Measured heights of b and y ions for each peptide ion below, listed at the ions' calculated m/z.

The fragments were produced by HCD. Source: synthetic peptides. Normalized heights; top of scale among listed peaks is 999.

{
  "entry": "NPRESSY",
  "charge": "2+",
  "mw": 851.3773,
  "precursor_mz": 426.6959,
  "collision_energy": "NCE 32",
  "m_z": [182.081, 212.103, 249.127, 269.113, 368.204, 369.674, 497.247, 584.279, 641.289, 671.311, 738.342],
  "I": [999, 20, 20, 230, 80, 40, 80, 280, 180, 290, 380],
  "ion": ["y1", "b2", "b4^2+", "y2", "b3", "y6^2+", "b4", "b5", "y5", "b6", "y6"]
}

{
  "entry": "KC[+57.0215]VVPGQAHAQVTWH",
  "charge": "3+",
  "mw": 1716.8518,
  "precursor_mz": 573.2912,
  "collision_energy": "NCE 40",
  "m_z": [156.077, 289.133, 342.156, 388.201, 439.717, 443.204, 487.270, 489.253, 524.771, 542.272, 567.776, 588.801, 616.302, 641.344, 670.331, 741.368, 769.403, 840.440, 878.427, 949.464, 1048.536, 1077.522, 1231.597],
  "I": [999, 90, 140, 60, 30, 70, 90, 30, 30, 30, 20, 20, 90, 10, 20, 60, 10, 30, 30, 20, 20, 10, 30],
  "ion": ["y1", "b2", "y2", "b3", "y7^2+", "y3", "b4", "b9^2+", "b10^2+", "y4", "y10^2+", "b11^2+", "y11^2+", "b6", "y5", "y6", "b7", "b8", "y7", "y8", "b10", "y9", "y11"]
}

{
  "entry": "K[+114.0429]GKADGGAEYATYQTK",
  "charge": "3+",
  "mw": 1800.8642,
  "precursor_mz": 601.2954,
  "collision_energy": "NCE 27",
  "m_z": [147.113, 248.160, 307.666, 320.669, 336.177, 356.187, 364.688, 376.219, 400.206, 428.262, 437.719, 464.728, 499.299, 502.240, 537.759, 539.282, 546.259, 581.778, 614.326, 632.302, 640.330, 671.347, 711.367, 728.369, 799.406, 828.387, 874.430, 928.448, 1003.473, 1074.510, 1091.512, 1162.549, 1263.596],
  "I": [40, 90, 10, 40, 10, 40, 30, 90, 170, 30, 120, 330, 50, 20, 30, 300, 250, 120, 100, 40, 789, 70, 999, 220, 450, 10, 709, 669, 150, 20, 70, 20, 10],
  "ion": ["y1", "y2", "b5^2+", "y5^2+", "b6^2+", "y6^2+", "b7^2+", "y3", "b8^2+", "b3", "y7^2+", "b9^2+", "b4", "y8^2+", "y9^2+", "y4", "b10^2+", "b11^2+", "b5", "b12^2+", "y5", "b6", "y6", "b7", "b8", "b15^2+", "y7", "b9", "y8", "y9", "b10", "b11", "b12"]
}

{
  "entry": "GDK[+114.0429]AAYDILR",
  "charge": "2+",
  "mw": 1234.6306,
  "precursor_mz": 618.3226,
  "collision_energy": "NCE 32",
  "m_z": [173.056, 175.119, 288.203, 401.287, 415.194, 486.231, 516.314, 532.298, 557.268, 589.812, 679.377, 750.414, 821.452, 948.442, 1063.589],
  "I": [20, 150, 70, 170, 220, 100, 160, 160, 40, 40, 440, 919, 999, 10, 30],
  "ion": ["b2", "y1", "y2", "y3", "b3", "b4", "y4", "y8^2+", "b5", "y9^2+", "y5", "y6", "y7", "b8", "y8"]
}

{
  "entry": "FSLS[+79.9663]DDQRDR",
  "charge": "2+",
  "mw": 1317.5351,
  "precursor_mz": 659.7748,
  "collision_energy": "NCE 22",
  "m_z": [175.119, 235.108, 290.146, 345.170, 402.683, 486.183, 542.725, 574.306, 586.241, 630.217, 689.333, 745.244, 971.358, 1144.431],
  "I": [999, 80, 160, 330, 310, 350, 350, 869, 320, 240, 390, 460, 140, 500],
  "ion": ["y1", "b2", "y2", "y5^2+", "y6^2+", "y7^2+", "y8^2+", "y4", "y9^2+", "b5", "y5", "b6", "y7", "b9"]
}

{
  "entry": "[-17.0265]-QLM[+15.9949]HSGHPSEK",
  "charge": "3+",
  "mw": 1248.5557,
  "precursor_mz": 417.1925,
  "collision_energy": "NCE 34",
  "m_z": [147.113, 225.123, 230.624, 276.155, 299.153, 327.664, 363.187, 371.180, 372.159, 395.669, 439.709, 444.195, 460.240, 487.711, 509.218, 513.227, 552.232, 596.250, 653.271, 741.353, 790.330],
  "I": [410, 80, 789, 230, 90, 30, 649, 190, 140, 120, 180, 20, 999, 60, 90, 20, 40, 130, 150, 100, 150],
  "ion": ["y1", "b2", "y4^2+", "y2", "y5^2+", "y6^2+", "y3", "y7^2+", "b3", "b7^2+", "y8^2+", "b8^2+", "y4", "b9^2+", "b4", "y9^2+", "b10^2+", "b5", "b6", "y7", "b7"]
}

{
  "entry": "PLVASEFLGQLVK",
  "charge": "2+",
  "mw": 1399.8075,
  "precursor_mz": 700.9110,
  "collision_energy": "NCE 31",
  "m_z": [147.113, 211.144, 246.181, 310.213, 359.265, 381.250, 468.282, 487.324, 544.345, 597.324, 657.429, 744.393, 804.498, 857.477, 933.540, 1020.572, 1042.557, 1091.609, 1155.641, 1190.678, 1303.762],
  "I": [90, 999, 70, 330, 70, 110, 30, 40, 180, 20, 120, 50, 180, 30, 100, 380, 30, 629, 20, 549, 110],
  "ion": ["y1", "b2", "y2", "b3", "y3", "b4", "b5", "y4", "y5", "b6", "y6", "b7", "y7", "b8", "y8", "y9", "b10", "y10", "b11", "y11", "y12"]
}